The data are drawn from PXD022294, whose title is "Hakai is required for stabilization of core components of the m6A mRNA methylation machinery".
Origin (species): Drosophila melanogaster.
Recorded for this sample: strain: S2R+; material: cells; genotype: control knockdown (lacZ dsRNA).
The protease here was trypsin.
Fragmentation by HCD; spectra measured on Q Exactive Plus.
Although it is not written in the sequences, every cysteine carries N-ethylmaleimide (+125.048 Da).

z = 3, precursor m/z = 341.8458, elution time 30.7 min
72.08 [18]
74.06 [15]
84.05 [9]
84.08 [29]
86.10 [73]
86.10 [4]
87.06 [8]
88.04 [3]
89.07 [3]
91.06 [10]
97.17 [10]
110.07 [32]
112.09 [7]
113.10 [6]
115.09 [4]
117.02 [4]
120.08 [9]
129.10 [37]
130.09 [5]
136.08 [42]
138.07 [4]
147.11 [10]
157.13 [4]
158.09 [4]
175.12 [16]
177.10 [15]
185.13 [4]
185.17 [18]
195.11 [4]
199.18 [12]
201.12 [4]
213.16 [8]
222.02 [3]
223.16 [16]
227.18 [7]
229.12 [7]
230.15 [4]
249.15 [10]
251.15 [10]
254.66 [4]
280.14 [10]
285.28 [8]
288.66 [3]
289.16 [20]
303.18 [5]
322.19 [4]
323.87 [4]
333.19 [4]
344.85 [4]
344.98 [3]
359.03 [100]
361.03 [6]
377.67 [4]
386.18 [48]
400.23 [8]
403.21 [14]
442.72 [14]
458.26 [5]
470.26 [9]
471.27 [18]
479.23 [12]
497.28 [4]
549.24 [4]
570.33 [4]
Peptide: TKLDYNGGR
How sure: 98%
Not ruled out: n/a
Modifications: none | Molecular formula: C43H70N14O15 | Theoretical neutral mass: 1022.5145 Da | Matched intensity: 36% | Cleavages seen: 5 of 8 | Residues the ladder does not order: T1-K2, L3-D4
Fragment assignments:
m/z 175.12: y1
m/z 289.16: y3
m/z 403.21: y4
m/z 230.15: b2
m/z 458.26: b4
m/z 158.09: y1-NH3
m/z 386.18: y4-NH3
m/z 549.24: y5-NH3
m/z 74.06: a1
m/z 84.08: imm. K-NH3
m/z 86.10: imm. L/I
m/z 87.06: imm. N
m/z 88.04: imm. D
m/z 112.09: imm. R-NH3
m/z 136.08: imm. Y